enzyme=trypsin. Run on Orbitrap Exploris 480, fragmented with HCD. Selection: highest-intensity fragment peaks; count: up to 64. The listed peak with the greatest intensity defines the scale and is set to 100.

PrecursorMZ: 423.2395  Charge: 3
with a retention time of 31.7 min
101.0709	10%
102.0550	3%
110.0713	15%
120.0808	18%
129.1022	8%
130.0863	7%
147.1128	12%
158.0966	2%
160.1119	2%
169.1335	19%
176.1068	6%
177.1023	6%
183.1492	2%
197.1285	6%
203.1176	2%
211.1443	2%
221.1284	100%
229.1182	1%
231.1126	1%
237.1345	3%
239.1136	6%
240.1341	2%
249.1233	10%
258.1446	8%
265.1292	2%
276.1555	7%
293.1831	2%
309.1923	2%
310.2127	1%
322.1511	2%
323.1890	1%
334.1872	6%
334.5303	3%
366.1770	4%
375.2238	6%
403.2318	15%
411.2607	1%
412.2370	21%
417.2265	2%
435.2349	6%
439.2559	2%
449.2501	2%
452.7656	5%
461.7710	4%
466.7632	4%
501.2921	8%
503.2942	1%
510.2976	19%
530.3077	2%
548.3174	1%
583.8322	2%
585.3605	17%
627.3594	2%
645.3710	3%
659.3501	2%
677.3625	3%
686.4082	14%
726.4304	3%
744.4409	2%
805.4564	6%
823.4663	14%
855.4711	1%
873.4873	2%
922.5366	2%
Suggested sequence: TFPVHTPIVEK (confident, 99%)
Modifications: none; Chemical formula: C60H94N14O16; Theoretical neutral mass: 1266.6972 Da; Matched intensity: 85%; Bonds covered: 9 of 10; Order not fixed by the main ion series: P7-I8
Fragment annotation:
101.0709	10% [unassigned]
102.0550	3% [E immonium]
110.0713	15% [H immonium]
120.0808	18% [F immonium]
129.1022	8% [y_1-H2O]
130.0863	7% [y_1-NH3]
147.1128	12% [y_1]
158.0966	2% [unassigned]
160.1119	2% [unassigned]
169.1335	19% [int(PV-CO)]
176.1068	6% [unassigned]
177.1023	6% [unassigned]
183.1492	2% [int(PI-CO)]
197.1285	6% [int(PV)]
203.1176	2% [unassigned]
211.1443	2% [int(PI)]
221.1284	100% [a_2]
229.1182	1% [int(VE)]
231.1126	1% [b_2-H2O]
237.1345	3% [int(VH)]
239.1136	6% [int(HT)]
240.1341	2% [unassigned]
249.1233	10% [b_2]
258.1446	8% [y_2-H2O]
265.1292	2% [unassigned]
276.1555	7% [y_2]
293.1831	2% [y_5^2+]
309.1923	2% [unassigned]
310.2127	1% [int(PIV)]
322.1511	2% [unassigned]
323.1890	1% [unassigned]
334.1872	6% [int(PVH)]
334.5303	3% [unassigned]
366.1770	4% [unassigned]
375.2238	6% [y_3]
403.2318	15% [y_7-H2O^2+]
411.2607	1% [int(TPIV)]
412.2370	21% [y_7^2+]
417.2265	2% [unassigned]
435.2349	6% [int(PVHT)]
439.2559	2% [int(PIVE)]
449.2501	2% [int(HTPI)]
452.7656	5% [y_8-H2O^2+]
461.7710	4% [y_8^2+]
466.7632	4% [unassigned]
501.2921	8% [y_9-H2O^2+]
503.2942	1% [unassigned]
510.2976	19% [y_9^2+]
530.3077	2% [unassigned]
548.3174	1% [unassigned]
583.8322	2% [y_10^2+]
585.3605	17% [y_5]
627.3594	2% [unassigned]
645.3710	3% [int(PVHTPI)]
659.3501	2% [unassigned]
677.3625	3% [unassigned]
686.4082	14% [y_6]
726.4304	3% [unassigned]
744.4409	2% [unassigned]
805.4564	6% [y_7-H2O]
823.4663	14% [y_7]
855.4711	1% [unassigned]
873.4873	2% [unassigned]
922.5366	2% [y_8]